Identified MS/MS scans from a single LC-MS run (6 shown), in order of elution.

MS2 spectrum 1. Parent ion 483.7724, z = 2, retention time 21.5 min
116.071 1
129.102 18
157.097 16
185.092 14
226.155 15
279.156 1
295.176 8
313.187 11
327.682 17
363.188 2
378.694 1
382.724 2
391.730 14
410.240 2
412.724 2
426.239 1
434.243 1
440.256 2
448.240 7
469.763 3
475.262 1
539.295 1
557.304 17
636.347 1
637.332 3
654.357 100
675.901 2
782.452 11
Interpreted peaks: y1+ +P at 116.07, y5+ at 557.30, y5++ at 279.16, y6+ +P at 654.36, y6++ at 327.68, y7+ +K at 782.45, y7++ at 391.73, y8++ +P at 440.26, b2+ +SP at 185.09, b3+ +K at 313.19, b4+ +P at 410.24, b7++ +PTR at 382.72, b8++ +S at 426.24, y5-H2O+ at 539.30, y6-H2O+ at 636.35, y6-NH3+ at 637.33, b3-H2O+ at 295.18, a2+ at 157.10, precursor-NH3++ at 475.26, int PK at 226.16
Candidate peptides: {"SPKPPTRSP": "99%"}
Monoisotopic mass: 965.5294 Da
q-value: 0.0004
Residues the ladder does not order: P5-R7

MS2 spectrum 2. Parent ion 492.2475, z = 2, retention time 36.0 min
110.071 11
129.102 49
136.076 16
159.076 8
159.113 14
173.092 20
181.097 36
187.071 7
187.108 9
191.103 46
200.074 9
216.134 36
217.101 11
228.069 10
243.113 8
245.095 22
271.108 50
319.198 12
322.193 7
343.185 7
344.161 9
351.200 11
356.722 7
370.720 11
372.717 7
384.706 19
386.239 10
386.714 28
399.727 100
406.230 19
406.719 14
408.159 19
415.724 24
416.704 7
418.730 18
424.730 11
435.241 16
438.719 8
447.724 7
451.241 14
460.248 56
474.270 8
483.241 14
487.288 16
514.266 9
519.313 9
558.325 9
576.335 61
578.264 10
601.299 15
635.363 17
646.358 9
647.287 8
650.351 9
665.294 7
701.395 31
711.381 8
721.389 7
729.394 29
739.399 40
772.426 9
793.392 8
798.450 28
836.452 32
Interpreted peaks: y2+ +TA at 191.10, y3+ +K at 319.20, y4+ +S at 406.23, y5+ +L at 519.31, y6+ +G at 576.34, y7+ +Y at 739.40, y8+ +P at 836.45, y8++ at 418.73, b2+ +M[+15.9949]P at 245.10, b3+ +Y at 408.16, b5+ +GL at 578.26, b6+ +S at 665.29, b7+ +K at 793.39, b8++ +T at 447.72, y2-H2O+ at 173.09, y6-H2O+ at 558.33, y7-H2O+ at 721.39, b2-CH4SO+ at 181.10, b3-CH4SO+ at 344.16, b5-CH4SO+ at 514.27, b6-CH4SO+ at 601.30, b6-H2O+ at 647.29, b7-CH4SO+ at 729.39, b8-H2O++ at 438.72, a2+ at 217.10, precursor-CH4SO++ at 460.25, precursor-H2O++ at 483.24, int GLSK at 386.24, int PYGLSK at 646.36, imm(Y) at 136.08
Candidate peptides: {"M[+15.9949]PYGLSKTA": "99%"}
Monoisotopic mass: 982.4794 Da
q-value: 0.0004
Residues the ladder does not order: none

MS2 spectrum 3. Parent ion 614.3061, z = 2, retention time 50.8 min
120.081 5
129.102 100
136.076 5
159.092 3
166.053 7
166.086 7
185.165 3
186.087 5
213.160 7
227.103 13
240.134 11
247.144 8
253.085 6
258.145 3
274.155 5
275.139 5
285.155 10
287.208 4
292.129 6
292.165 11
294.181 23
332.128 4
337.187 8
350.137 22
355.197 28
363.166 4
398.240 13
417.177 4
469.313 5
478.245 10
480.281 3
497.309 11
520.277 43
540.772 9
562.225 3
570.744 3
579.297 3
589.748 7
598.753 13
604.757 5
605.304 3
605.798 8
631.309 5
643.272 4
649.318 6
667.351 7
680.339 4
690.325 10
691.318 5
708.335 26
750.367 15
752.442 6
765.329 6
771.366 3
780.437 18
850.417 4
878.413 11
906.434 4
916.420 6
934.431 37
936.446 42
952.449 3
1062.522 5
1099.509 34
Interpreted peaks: y1+ +F at 166.09, y2+ +K at 294.18, y4+ +PE at 520.28, y5+ +E at 649.32, y6+ +T at 750.37, y7+ +W at 936.45, y8+ +Y at 1099.51, b2+ +KY at 292.17, b3+ +W at 478.25, b4+ +T at 579.30, b5+ +E at 708.34, b7+ +PE at 934.43, b8+ +K at 1062.52, y5-H2O+ at 631.31, b2-H2O+ at 274.16, b2-NH3+ at 275.14, b5-H2O+ at 690.33, b7-H2O+ at 916.42, a5+ at 680.34, a7+ at 906.43, precursor-H2O++ at 605.30, precursor-NH3++ at 605.80, int EP at 227.10, int EK-H2O at 240.13, int EK at 258.15, int PEK-H2O at 337.19, int PEK at 355.20, int WTE at 417.18, imm(F) at 120.08, imm(Y) at 136.08, imm(W) at 159.09
Candidate peptides: {"KYWTEPEKF": "99%"}
Monoisotopic mass: 1226.5972 Da
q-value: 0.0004
Residues the ladder does not order: P6-E7

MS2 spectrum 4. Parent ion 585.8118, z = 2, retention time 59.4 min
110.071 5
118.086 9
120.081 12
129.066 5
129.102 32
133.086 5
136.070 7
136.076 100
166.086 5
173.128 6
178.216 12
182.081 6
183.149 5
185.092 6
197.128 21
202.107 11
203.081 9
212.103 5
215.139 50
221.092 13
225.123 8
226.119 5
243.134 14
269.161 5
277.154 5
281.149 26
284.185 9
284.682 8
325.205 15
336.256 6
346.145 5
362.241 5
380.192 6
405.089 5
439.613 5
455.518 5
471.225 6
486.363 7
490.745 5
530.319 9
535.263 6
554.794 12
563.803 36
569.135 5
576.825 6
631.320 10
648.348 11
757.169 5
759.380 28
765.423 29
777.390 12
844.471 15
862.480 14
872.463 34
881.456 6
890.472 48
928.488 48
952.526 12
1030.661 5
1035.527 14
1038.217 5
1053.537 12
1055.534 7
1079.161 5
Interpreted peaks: y1+ +V at 118.09, y2+ +Y at 281.15, y6+ at 765.42, y7+ +Y at 928.49, b2+ +EL at 243.13, b6+ at 777.39, b7+ +L at 890.47, b8+ +Y at 1053.54, b2-H2O+ at 225.12, b5-H2O+ at 631.32, b6-H2O+ at 759.38, b6-H2O++ at 380.19, b7-H2O+ at 872.46, b8-H2O+ at 1035.53, a2+ at 215.14, a7+ at 862.48, int LY at 277.15, int YSRQ at 535.26, imm(Y) at 136.08
Candidate peptides: {"ELYSRQLYV": "99%"}
Monoisotopic mass: 1169.6081 Da
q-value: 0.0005
Residues the ladder does not order: E1-L2, S4-Q6

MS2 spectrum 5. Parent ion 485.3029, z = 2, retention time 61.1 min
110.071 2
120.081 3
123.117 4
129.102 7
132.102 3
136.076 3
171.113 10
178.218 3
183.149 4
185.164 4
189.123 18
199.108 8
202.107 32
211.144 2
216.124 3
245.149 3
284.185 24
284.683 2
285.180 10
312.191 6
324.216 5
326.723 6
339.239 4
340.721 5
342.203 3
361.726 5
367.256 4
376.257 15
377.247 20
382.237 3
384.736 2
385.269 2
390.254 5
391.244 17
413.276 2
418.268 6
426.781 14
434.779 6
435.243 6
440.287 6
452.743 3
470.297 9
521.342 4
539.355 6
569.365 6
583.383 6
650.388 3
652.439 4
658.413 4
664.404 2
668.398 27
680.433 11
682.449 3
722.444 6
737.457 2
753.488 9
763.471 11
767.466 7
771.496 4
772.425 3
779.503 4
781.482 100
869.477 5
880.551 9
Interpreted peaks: y2+ +VA at 189.12, y6+ at 658.41, y7+ +I at 771.50, y8++ +P at 434.78, b2+ +TP at 199.11, b3+ +I at 312.19, b4+ +K at 440.29, b5+ +V at 539.36, b6+ +E at 668.40, b7+ +L at 781.48, b7++ at 391.24, b8+ +V at 880.55, y7-H2O+ at 753.49, y7-H2O++ at 377.25, b5-H2O+ at 521.34, b6-H2O+ at 650.39, b7-H2O+ at 763.47, b7-H2O++ at 382.24, a2+ at 171.11, int PI-CO at 183.15, int PI at 211.14, int PIK at 339.24, int VEL at 342.20, int IKVE at 470.30, int PIKVEL at 680.43
Candidate peptides: {"TPIKVELVA": "99%"}
Monoisotopic mass: 968.5906 Da
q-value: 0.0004
Residues the ladder does not order: none

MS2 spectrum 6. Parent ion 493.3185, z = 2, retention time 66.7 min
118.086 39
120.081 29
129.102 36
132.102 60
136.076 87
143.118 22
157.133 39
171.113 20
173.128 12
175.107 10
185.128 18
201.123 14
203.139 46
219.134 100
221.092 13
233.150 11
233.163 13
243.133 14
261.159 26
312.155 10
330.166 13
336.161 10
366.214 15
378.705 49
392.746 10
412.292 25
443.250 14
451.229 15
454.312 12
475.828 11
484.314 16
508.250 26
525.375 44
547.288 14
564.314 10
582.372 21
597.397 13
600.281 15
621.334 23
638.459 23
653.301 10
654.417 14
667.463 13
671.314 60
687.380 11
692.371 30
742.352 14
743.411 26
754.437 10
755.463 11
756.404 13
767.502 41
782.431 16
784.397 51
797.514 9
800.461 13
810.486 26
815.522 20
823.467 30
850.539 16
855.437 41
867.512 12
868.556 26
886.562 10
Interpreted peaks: y1+ +V at 118.09, y2+ +T at 219.13, y7+ at 815.52, y8+ +A at 886.56, b2+ +VA at 171.11, b4+ +KL at 412.29, b5+ +I at 525.38, b6+ +L at 638.46, b7+ +E at 767.50, b8+ +T at 868.56, y2-H2O+ at 201.12, y3-H2O+ at 330.17, y4-H2O+ at 443.25, y7-H2O+ at 797.51, b8-H2O+ at 850.54, a2+ at 143.12, precursor-H2O++ at 484.31
Candidate peptides: {"VAKLILETV": "99%"}
Monoisotopic mass: 984.6219 Da
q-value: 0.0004
Residues the ladder does not order: K3-L4

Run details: Sample source (organism): Homo sapiens. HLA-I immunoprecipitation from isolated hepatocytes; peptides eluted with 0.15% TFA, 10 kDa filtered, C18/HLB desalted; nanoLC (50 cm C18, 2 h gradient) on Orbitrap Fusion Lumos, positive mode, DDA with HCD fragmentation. Protease digestion: not performed. Peptides were fragmented with HCD and the spectra were recorded on Orbitrap Fusion Lumos.